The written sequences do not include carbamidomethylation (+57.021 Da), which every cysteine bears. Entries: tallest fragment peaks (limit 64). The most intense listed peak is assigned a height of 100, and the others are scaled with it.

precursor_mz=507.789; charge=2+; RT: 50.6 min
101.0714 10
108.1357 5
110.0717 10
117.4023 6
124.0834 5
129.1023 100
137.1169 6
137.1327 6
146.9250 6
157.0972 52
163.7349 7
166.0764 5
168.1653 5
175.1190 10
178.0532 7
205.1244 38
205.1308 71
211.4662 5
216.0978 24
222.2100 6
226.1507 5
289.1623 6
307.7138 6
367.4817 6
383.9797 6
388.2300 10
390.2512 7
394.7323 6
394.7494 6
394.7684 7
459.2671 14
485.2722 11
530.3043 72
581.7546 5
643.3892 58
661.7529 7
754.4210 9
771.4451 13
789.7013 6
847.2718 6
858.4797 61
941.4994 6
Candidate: (carb)-ISQLAAVNR
Confidence: 99%
Mods: carbamylation on the N-terminus; Calculated monoisotopic mass: 1013.5618 Da; Matched intensity: 63%; Bond coverage: 8 of 8; Source protein: Protein PML (PML, P29590); Order taken from the database: none
Matched peaks:
101.0714 10 Q immonium
108.1357 5 unknown
110.0717 10 unknown
117.4023 6 unknown
124.0834 5 unknown
129.1023 100 a1+
137.1169 6 unknown
137.1327 6 unknown
146.9250 6 unknown
157.0972 52 b1+
163.7349 7 unknown
166.0764 5 unknown
168.1653 5 unknown
175.1190 10 y1+
178.0532 7 unknown
205.1244 38 unknown
205.1308 71 unknown
211.4662 5 unknown
216.0978 24 internal SQ
222.2100 6 unknown
226.1507 5 unknown
289.1623 6 y2+
307.7138 6 unknown
367.4817 6 unknown
383.9797 6 unknown
388.2300 10 y3+
390.2512 7 unknown
394.7323 6 unknown
394.7494 6 unknown
394.7684 7 unknown
459.2671 14 y4+
485.2722 11 b4+
530.3043 72 y5+
581.7546 5 unknown
643.3892 58 y6+
661.7529 7 unknown
754.4210 9 y7-NH3+
771.4451 13 y7+
789.7013 6 unknown
847.2718 6 unknown
858.4797 61 y8+
941.4994 6 unknown

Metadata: The sample was taken from Homo sapiens. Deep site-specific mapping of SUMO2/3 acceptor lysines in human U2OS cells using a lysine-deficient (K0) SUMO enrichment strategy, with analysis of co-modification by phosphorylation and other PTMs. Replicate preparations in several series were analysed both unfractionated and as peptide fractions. Recorded for this sample: strain: U2OS; material: cells; method: Q Exactive HF; fraction: F5. Enzymatic digestion was performed using trypsin. Fragmentation was carried out by HCD.